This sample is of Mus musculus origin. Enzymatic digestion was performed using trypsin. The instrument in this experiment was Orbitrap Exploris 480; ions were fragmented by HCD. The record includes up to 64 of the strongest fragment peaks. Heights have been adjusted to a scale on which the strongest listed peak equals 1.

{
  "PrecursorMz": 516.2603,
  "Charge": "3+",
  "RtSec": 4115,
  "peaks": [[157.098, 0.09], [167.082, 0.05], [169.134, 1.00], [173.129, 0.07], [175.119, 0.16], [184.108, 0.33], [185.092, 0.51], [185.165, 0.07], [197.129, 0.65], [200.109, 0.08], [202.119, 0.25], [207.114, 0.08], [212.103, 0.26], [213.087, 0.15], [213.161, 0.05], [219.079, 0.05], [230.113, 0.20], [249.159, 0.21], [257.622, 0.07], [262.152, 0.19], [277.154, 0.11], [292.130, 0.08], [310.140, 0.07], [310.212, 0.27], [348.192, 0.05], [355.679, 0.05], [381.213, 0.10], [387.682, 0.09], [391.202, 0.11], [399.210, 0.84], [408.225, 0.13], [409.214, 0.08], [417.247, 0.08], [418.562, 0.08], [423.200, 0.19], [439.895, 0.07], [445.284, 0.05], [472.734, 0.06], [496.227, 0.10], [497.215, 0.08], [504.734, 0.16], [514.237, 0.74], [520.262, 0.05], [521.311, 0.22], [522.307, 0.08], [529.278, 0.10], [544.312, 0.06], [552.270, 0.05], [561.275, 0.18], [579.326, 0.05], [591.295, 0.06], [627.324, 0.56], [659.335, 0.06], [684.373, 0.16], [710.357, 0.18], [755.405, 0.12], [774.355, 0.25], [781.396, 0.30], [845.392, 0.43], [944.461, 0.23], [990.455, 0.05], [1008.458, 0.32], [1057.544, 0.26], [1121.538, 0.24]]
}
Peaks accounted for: internal PV-CO 169.13; y1 175.12; internal VL-CO 185.17; internal PV 197.13; y3++ 200.11; a2 202.12; b2-H2O 212.10; b2-NH3 213.09; internal VL 213.16; internal AM(+15.99) 219.08; b2 230.11; internal LY-CO 249.16; y4++ 257.62; y2 262.15; internal LY 277.15; b3-NH3 310.14; internal PVL 310.21; internal LYA 348.19; y6++ 387.68; y7-CH4SO++ 391.20; y3 399.21; b4-H2O 408.23; y7++ 423.20; y11+++ 439.90; y8-CH4SO++ 472.73; y4-H2O 496.23; y4-NH3 497.22; y8++ 504.73; y4 514.24; b5-H2O 521.31; y9-CH4SO++ 529.28; internal PVLYA 544.31; y9-H2O++ 552.27; y9++ 561.28; y5 627.32; y11++ 659.34; b6-H2O 684.37; y6-CH4SO 710.36; b7-H2O 755.41; y6 774.36; y7-CH4SO 781.40; y7 845.39; y8-CH4SO 944.46; y8-H2O 990.46; y8 1008.46; y9-CH4SO 1057.54; y9 1121.54
Call: QTPVLYAM(+15.99)LDHSR (99%)
Molecular formula: C67H107N19O21S
Calculated mass: 1545.7610 Da
Precursor error: -1.2 ppm
Intensity explained: 85%
Backbone bonds with an ion: 10 of 12
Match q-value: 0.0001
Source protein: Myelin protein P0 (Mpz, P27573)
Protein positions: 215-227
Observed mass: 1545.759 Da
Order taken from the database: Q1-T2, P3-V4